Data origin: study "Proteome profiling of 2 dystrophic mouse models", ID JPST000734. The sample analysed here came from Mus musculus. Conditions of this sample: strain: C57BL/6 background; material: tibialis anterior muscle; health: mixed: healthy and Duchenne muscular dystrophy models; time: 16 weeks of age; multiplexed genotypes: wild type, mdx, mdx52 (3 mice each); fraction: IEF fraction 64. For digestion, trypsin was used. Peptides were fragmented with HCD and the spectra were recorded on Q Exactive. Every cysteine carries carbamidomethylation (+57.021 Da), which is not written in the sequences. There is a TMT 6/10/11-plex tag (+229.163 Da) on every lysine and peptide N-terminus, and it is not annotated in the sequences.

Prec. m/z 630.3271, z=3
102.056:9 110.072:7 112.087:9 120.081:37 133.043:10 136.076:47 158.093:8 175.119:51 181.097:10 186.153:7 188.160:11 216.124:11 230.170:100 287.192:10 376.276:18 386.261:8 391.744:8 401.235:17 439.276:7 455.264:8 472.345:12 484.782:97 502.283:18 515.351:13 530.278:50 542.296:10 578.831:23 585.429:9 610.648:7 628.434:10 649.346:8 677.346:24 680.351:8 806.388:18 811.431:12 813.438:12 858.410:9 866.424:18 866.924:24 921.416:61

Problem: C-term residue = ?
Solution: Arginine, i.e. R.

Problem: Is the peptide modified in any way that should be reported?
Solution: No, none.

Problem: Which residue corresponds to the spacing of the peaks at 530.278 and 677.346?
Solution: Gap: 147.068 | Match: phenylalanine (F) | Residue mass: 147.068

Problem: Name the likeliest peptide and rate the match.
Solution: GNEFEDYCLKR
ID confidence: 0.99

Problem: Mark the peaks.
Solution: immonium E = 102.06, immonium R-NH3 = 112.09, immonium F = 120.08, immonium C(cam) = 133.04, immonium Y = 136.08, y(1)-NH3 = 158.09, y(1) = 175.12, tag ion = 230.17, b(1) = 287.19, b(2) = 401.24, y(5)^2 = 484.78, a(3) = 502.28, y(2)-NH3 = 515.35, b(3) = 530.28, y(6)^2 = 542.30, y(3)-NH3 = 628.43, b(4) = 677.35, y(8)^2 = 680.35, b(5) = 806.39, b(6) = 921.42

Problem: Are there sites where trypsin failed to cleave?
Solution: 1 in total, after K10.

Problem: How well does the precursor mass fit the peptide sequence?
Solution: Error +2.1 ppm vs. calculated m/z 630.3258.